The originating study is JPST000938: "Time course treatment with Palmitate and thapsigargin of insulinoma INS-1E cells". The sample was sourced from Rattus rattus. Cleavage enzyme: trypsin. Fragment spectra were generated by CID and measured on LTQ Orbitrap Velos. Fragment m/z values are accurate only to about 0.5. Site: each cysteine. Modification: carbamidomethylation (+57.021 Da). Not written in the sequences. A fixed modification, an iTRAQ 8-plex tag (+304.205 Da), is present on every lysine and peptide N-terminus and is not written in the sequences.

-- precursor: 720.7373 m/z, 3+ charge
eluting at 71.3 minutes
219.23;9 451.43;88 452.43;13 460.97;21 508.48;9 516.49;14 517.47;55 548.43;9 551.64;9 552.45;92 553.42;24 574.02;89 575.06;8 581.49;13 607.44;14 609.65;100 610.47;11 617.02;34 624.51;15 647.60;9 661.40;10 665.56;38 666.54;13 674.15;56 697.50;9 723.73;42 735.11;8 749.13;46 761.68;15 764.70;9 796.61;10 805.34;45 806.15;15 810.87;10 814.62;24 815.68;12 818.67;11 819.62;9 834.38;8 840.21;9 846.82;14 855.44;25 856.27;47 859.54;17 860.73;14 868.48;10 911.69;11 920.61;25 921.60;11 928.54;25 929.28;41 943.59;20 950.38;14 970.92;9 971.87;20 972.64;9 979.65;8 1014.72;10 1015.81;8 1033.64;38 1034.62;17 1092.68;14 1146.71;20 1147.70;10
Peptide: AEGSEAALLAEVYTK
Confidence: 99%
Mods: only the fixed ones; Theoretical neutral mass: 2159.1935 Da; Backbone bonds with an ion: 8 of 14; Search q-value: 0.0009; Protein match: ATP-binding cassette sub-family F member 3 (Abcf3, Q66H39); Neutral mass: 2159.190 Da; Order not shown by the fragments: A1-A7
Peak identities:
451.43: y1+
552.45: y2+
814.62: y4+
943.59: y5+
1014.72: y6+
920.61: b7+
460.97: b7++
1033.64: b8+
517.47: b8++
1146.71: b9+
574.02: b9++
609.65: b10++
674.15: b11++
723.73: b12++
805.34: b13++
855.44: b14++
697.50: y3-H2O+
452.43: y1+ isotope
553.42: y2+ isotope
815.68: y4+ isotope
921.60: b7+ isotope
1034.62: b8+ isotope
1147.70: b9+ isotope